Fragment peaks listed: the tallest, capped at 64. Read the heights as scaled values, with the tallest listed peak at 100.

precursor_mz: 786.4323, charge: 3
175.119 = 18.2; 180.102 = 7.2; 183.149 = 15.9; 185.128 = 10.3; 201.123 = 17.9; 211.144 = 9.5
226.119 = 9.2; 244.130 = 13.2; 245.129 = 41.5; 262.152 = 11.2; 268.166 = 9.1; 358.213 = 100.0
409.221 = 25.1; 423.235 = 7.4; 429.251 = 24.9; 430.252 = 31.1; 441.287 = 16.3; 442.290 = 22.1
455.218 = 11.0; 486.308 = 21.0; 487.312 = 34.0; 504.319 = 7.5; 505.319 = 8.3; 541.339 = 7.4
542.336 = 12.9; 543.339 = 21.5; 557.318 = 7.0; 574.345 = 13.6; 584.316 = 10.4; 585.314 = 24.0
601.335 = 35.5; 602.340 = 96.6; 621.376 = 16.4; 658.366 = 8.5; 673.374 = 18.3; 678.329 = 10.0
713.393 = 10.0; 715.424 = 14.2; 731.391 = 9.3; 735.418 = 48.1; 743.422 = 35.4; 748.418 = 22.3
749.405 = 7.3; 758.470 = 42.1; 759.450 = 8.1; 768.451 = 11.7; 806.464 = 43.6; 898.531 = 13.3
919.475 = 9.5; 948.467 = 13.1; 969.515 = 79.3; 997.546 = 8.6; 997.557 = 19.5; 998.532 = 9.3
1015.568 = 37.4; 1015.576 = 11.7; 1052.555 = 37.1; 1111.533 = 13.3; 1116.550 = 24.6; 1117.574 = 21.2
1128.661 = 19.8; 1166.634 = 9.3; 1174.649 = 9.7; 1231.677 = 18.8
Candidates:
1) QK(carb)HPTIPIGLLM(ox)YANLVFSR - 75%
2) (carb)-QKHPTIPIGLLM(ox)YANLVFSR - 15%
Measured neutral mass: 2356.275 Da
Ion assignments, assuming the first:
175.119 = 18.2 y1; 180.102 = 7.2 ?; 183.149 = 15.9 ?; 185.128 = 10.3 ?; 201.123 = 17.9 ?; 211.144 = 9.5 ?
226.119 = 9.2 ?; 244.130 = 13.2 ?; 245.129 = 41.5 y2-NH3; 262.152 = 11.2 y2; 268.166 = 9.1 internal-PIG; 358.213 = 100.0 ?
409.221 = 25.1 y3; 423.235 = 7.4 b7²⁺; 429.251 = 24.9 ?; 430.252 = 31.1 ?; 441.287 = 16.3 ?; 442.290 = 22.1 ?
455.218 = 11.0 ?; 486.308 = 21.0 ?; 487.312 = 34.0 ?; 504.319 = 7.5 ?; 505.319 = 8.3 ?; 541.339 = 7.4 ?
542.336 = 12.9 ?; 543.339 = 21.5 ?; 557.318 = 7.0 ?; 574.345 = 13.6 ?; 584.316 = 10.4 ?; 585.314 = 24.0 ?
601.335 = 35.5 ?; 602.340 = 96.6 ?; 621.376 = 16.4 y5; 658.366 = 8.5 ?; 673.374 = 18.3 ?; 678.329 = 10.0 ?
713.393 = 10.0 ?; 715.424 = 14.2 ?; 731.391 = 9.3 b6-NH3; 735.418 = 48.1 y6; 743.422 = 35.4 ?; 748.418 = 22.3 b6
749.405 = 7.3 ?; 758.470 = 42.1 ?; 759.450 = 8.1 ?; 768.451 = 11.7 ?; 806.464 = 43.6 y7; 898.531 = 13.3 ?
919.475 = 9.5 ?; 948.467 = 13.1 ?; 969.515 = 79.3 y8; 997.546 = 8.6 ?; 997.557 = 19.5 b9-H2O; 998.532 = 9.3 b9-NH3
1015.568 = 37.4 b9; 1015.576 = 11.7 ?; 1052.555 = 37.1 y9-CH4SO; 1111.533 = 13.3 ?; 1116.550 = 24.6 y9; 1117.574 = 21.2 ?
1128.661 = 19.8 b10; 1166.634 = 9.3 ?; 1174.649 = 9.7 ?; 1231.677 = 18.8 ?

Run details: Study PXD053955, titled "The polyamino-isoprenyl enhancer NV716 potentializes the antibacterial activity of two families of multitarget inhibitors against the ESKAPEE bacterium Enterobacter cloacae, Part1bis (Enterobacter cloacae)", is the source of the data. Sampled organism(s): Enterobacter cloacae. Recorded for this sample: strain: ATCC 23355; material: cell lysate; extract: streptavidin enrichment of click-labelled proteins. Digested with trypsin. These spectra were measured on Q Exactive Plus. Multiply charged fragments may be listed at their singly charged m/z, since the data were charge-deconvoluted.